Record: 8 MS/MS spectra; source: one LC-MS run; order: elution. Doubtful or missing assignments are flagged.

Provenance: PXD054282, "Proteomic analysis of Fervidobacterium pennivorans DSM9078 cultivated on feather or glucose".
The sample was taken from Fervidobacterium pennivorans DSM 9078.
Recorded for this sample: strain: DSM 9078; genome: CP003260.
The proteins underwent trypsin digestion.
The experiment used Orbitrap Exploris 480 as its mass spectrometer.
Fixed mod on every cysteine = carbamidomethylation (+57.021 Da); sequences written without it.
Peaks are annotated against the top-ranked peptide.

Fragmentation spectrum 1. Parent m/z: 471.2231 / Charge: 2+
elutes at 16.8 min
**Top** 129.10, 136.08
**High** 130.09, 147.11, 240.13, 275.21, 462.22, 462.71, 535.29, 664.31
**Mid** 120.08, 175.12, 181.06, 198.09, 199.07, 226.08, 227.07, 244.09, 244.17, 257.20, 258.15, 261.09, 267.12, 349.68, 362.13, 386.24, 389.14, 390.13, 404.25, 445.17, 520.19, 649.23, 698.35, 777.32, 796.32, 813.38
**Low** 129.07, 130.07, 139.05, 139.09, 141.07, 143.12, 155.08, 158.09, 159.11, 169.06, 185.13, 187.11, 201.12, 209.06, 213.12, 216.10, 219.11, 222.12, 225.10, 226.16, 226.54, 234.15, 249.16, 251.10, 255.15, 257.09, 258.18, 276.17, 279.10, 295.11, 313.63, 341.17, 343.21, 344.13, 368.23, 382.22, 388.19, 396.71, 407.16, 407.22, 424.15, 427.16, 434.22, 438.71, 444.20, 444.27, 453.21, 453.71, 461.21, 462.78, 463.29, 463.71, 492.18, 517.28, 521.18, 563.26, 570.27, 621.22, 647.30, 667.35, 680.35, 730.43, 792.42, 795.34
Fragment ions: no ion series assigned
Peptide: unassigned

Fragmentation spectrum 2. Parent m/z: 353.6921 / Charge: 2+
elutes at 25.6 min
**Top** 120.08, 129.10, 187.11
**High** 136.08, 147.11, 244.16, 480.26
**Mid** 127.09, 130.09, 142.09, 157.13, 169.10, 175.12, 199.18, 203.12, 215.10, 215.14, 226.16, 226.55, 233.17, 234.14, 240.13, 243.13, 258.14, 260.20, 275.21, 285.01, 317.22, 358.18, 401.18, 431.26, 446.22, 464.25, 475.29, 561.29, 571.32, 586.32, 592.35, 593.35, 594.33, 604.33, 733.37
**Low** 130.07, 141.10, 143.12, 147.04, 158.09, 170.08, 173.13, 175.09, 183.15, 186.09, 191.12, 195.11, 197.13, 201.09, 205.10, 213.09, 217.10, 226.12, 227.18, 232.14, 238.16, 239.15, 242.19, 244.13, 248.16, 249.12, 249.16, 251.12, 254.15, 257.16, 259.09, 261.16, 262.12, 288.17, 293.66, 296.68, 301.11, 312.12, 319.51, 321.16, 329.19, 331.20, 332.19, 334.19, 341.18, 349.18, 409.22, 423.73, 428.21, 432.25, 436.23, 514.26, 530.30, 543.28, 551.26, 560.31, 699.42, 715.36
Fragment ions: no ion series assigned
Peptide: no peptide assigned

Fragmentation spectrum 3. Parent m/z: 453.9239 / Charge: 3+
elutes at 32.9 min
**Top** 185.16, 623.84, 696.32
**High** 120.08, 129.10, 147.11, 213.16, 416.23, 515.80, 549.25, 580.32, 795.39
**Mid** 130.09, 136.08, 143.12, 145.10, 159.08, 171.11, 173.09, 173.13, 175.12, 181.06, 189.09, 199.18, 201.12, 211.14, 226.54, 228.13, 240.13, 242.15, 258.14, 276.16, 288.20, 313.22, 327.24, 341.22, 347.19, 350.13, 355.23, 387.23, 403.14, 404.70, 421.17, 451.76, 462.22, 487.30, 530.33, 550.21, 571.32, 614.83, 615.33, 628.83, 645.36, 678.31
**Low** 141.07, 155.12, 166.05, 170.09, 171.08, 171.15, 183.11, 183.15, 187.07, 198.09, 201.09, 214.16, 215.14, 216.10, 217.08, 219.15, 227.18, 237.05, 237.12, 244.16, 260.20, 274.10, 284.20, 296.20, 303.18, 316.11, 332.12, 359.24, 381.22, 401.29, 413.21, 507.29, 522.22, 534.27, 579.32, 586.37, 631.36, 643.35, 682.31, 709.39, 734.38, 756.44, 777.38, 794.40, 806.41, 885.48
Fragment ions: 175.12 [y1 +R], 387.23 [y6++], 451.76 [y7++ +E], 515.80 [y8++ +K], 580.32 [y9++ +E], 623.84 [y10++ +S], 416.23 [y10+++], 201.12 [b2 +LS], 643.35 [y5-NH3], 756.44 [y6-NH3], 885.48 [y7-NH3], 507.29 [y8-NH3++], 571.32 [y9-H2O++], 614.83 [y10-H2O++], 615.33 [y10-NH3++], 183.11 [b2-H2O], 173.13 [a2]
Peptide: LSEKELERLSR - near certain
Bond coverage: 6 of 10
Protein: Glutamate dehydrogenase (Ferpe_1357, H9UD41)
Position in protein: 124-134
Stretches of unproven order: L6-S10
Probable co-eluting peptide: IVFSDAEK, 2+, precursor 454.74. Ions: 147.11 [y1], 213.16 [b2], 276.16 [y2], 347.19 [y3], 462.22 [y4], 549.25 [y5], 696.32 [y6], 795.39 [y7]

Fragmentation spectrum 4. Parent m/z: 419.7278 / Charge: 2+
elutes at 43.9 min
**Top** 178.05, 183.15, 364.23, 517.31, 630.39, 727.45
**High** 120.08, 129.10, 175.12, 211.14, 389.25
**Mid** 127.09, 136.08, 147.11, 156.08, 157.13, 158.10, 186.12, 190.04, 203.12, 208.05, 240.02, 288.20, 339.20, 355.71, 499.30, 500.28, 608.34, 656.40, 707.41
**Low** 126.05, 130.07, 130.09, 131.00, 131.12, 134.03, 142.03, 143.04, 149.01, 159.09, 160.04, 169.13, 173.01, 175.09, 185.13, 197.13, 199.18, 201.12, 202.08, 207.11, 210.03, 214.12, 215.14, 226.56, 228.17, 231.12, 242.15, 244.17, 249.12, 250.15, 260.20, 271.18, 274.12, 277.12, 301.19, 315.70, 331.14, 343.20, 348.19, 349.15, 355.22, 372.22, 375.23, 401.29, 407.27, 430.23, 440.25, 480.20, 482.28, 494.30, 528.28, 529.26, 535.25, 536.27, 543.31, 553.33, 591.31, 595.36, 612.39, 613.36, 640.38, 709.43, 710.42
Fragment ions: 147.11 [y1 +K], 260.20 [y2 +L], 407.27 [y3 +F], 494.30 [y4 +S], 608.34 [y5 +N], 707.41 [y6 +V], 231.12 [b2 +MV], 129.10 [y1-H2O], 130.09 [y1-NH3], 591.31 [y5-NH3], 203.12 [a2], 120.08 [F immonium]
Peptide: MVNSFLK - very likely
Bond coverage: 6 of 6
Protein: Ribosome-recycling factor (frr, H9U9N7)
Position in protein: 1-7
Stretches of unproven order: none

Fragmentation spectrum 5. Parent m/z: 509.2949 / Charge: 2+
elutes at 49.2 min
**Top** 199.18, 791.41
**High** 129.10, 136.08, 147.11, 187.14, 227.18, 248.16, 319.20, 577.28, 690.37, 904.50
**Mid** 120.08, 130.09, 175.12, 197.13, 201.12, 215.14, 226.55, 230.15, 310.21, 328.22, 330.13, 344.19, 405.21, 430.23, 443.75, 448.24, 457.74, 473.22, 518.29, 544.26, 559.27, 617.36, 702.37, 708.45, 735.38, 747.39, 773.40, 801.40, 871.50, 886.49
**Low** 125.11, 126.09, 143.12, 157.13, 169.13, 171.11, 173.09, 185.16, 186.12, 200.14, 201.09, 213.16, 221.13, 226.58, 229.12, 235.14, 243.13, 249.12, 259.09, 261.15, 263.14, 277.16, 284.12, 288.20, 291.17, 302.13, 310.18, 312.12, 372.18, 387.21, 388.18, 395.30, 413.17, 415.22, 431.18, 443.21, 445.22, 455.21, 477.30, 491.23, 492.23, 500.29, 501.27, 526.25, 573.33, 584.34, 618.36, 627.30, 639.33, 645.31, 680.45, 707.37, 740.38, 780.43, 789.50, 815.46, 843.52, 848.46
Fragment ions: 147.11 [y1 +K], 248.16 [y2 +T], 319.20 [y3 +A], 448.24 [y4 +E], 577.28 [y5 +E], 690.37 [y6 +L], 791.41 [y7 +T], 904.50 [y8 +L], 227.18 [b2 +LL], 328.22 [b3 +T], 129.10 [y1-H2O], 130.09 [y1-NH3], 230.15 [y2-H2O], 430.23 [y4-H2O], 559.27 [y5-H2O], 773.40 [y7-H2O], 387.21 [y7-H2O++], 886.49 [y8-H2O], 443.75 [y8-H2O++], 310.21 [b3-H2O], 199.18 [a2], 500.29 [p-H2O++], 173.09 [internal AT], 187.14 [internal LT-CO], 197.13 [internal LT-H2O], 201.09 [internal EA], 215.14 [internal LT], 243.13 [internal LE], 259.09 [internal EE], 284.12 [internal EAT-H2O], 302.13 [internal EAT], 312.12 [internal EEA-H2O], 330.13 [internal EEA], 372.18 [internal LEE], 431.18 [internal EEAT], 443.21 [internal LEEA], 473.22 [internal TLEE]
Peptide: LLTLEEATK - near certain
Bond coverage: 8 of 8
Protein: 2-oxoacid:ferredoxin oxidoreductase, beta subunit (Ferpe_1200, H9UCP5)
Position in protein: 311-319
Stretches of unproven order: none

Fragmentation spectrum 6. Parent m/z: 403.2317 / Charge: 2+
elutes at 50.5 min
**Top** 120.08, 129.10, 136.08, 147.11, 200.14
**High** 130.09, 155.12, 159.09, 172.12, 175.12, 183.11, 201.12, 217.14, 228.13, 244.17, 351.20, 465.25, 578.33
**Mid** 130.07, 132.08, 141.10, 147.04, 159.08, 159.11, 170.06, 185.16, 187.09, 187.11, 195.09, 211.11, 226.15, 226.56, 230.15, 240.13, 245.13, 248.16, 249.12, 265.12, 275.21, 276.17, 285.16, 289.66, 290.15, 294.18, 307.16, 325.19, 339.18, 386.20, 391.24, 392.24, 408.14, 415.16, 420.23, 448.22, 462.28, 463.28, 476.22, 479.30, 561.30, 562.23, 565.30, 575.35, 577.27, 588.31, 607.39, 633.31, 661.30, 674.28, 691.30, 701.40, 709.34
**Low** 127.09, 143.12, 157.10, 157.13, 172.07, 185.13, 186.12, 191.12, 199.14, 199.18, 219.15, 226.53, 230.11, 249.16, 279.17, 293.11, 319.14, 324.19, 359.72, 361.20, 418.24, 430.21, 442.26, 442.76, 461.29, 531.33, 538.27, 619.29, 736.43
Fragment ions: 147.11 [y1 +K], 294.18 [y2 +F], 351.20 [y3 +G], 465.25 [y4 +N], 578.33 [y5 +L], 228.13 [b2 +NI], 129.10 [y1-H2O], 130.09 [y1-NH3], 276.17 [y2-H2O], 448.22 [y4-NH3], 561.30 [y5-NH3], 211.11 [b2-NH3], 324.19 [b3-NH3], 200.14 [a2], 285.16 [internal LNG], 319.14 [internal NGF], 120.08 [F immonium]
Peptide: NILNGFK - near certain
Bond coverage: 5 of 6
Protein: Glycoside hydrolase (Ferpe_1204, H9UCP9)
Position in protein: 123-129
Stretches of unproven order: N1-I2

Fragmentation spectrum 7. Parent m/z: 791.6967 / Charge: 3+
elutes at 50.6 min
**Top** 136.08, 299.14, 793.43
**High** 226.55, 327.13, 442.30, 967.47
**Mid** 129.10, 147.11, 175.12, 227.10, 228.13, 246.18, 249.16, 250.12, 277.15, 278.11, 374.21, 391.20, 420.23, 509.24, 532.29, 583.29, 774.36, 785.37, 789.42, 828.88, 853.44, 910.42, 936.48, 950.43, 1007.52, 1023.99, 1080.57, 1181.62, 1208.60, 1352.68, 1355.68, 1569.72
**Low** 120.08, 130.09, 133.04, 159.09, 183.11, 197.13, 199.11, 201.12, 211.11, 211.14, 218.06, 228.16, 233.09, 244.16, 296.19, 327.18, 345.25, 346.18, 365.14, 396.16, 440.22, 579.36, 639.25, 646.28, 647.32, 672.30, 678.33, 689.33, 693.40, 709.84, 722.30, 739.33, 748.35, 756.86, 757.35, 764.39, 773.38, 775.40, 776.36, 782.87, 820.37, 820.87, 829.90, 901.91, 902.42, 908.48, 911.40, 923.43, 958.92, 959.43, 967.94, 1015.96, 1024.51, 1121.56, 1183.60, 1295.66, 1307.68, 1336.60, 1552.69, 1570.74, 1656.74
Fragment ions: 147.11 [y1 +K], 246.18 [y2 +V], 345.25 [y3 +V], 442.30 [y4 +P], 579.36 [y5 +H], 693.40 [y6 +N], 853.44 [y7 +C], 967.47 [y8 +N], 1080.57 [y9 +L], 1181.62 [y10 +T], 1295.66 [y11 +N], 1352.68 [y12 +G], 756.86 [y13++ +C], 1569.72 [y14 +G], 785.37 [y14++], 1656.74 [y15 +S], 828.88 [y15++], 910.42 [y16++ +Y], 1023.99 [y18++ +LN], 327.13 [b2 +YY], 440.22 [b3 +L], 129.10 [y1-H2O], 130.09 [y1-NH3], 748.35 [y13-NH3++], 1552.69 [y14-NH3], 776.36 [y14-H2O++], 820.37 [y15-NH3++], 901.91 [y16-NH3++], 958.92 [y17-NH3++], 299.14 [a2], 197.13 [internal PV], 218.06 [internal GC], 228.13 [internal LN], 249.16 [internal YL-CO], 250.12 [internal NY-CO], 277.15 [internal YL], 278.11 [internal NY], 296.19 [internal PVV], 365.14 [internal NYS], 391.20 [internal YLN], 133.04 [C(cam) immonium], 136.08 [Y immonium], 820.87 [y15-NH3++ M+1]
Peptide: YYLNYSGCGNTLNCNHPVVK - near certain
Bond coverage: 18 of 19
Protein: Glycogen debranching enzyme GlgX (Ferpe_0213, H9UA21)
Position in protein: 330-349
Stretches of unproven order: none

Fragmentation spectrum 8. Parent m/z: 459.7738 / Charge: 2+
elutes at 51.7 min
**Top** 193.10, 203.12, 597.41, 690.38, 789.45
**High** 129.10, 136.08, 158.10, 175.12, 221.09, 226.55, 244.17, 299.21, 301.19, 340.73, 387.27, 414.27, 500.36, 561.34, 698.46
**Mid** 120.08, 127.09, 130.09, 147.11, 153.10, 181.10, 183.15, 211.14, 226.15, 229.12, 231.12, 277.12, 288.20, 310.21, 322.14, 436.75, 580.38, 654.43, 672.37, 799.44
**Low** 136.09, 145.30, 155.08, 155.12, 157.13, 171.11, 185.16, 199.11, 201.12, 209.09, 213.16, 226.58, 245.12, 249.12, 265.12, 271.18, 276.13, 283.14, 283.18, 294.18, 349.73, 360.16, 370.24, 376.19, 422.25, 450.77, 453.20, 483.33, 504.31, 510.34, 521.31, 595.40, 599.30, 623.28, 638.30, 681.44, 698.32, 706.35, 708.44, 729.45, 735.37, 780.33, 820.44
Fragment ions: 175.12 [y1 +R], 288.20 [y2 +I], 387.27 [y3 +V], 500.36 [y4 +L], 597.41 [y5 +P], 299.21 [y5++], 698.46 [y6 +T], 349.73 [y6++], 221.09 [b2 +GY], 322.14 [b3 +T], 271.18 [y2-NH3], 370.24 [y3-NH3], 483.33 [y4-NH3], 580.38 [y5-NH3], 340.73 [y6-H2O++], 193.10 [a2], 450.77 [p-H2O++], 310.21 [internal PLV], 136.08 [Y immonium]
Peptide: GYTPLVIR - very likely
Bond coverage: 6 of 7
Protein: Zn-dependent protease (Ferpe_1612, H9UDS8)
Position in protein: 110-117
Stretches of unproven order: G1-Y2
Probable co-eluting peptide: MVEFIGPK, 2+, precursor 460.75. Ions: 147.11 [y1], 231.12 [b2], 244.17 [y2], 301.19 [y3], 360.16 [b3], 414.27 [y4], 561.34 [y5], 690.38 [y6], 789.45 [y7]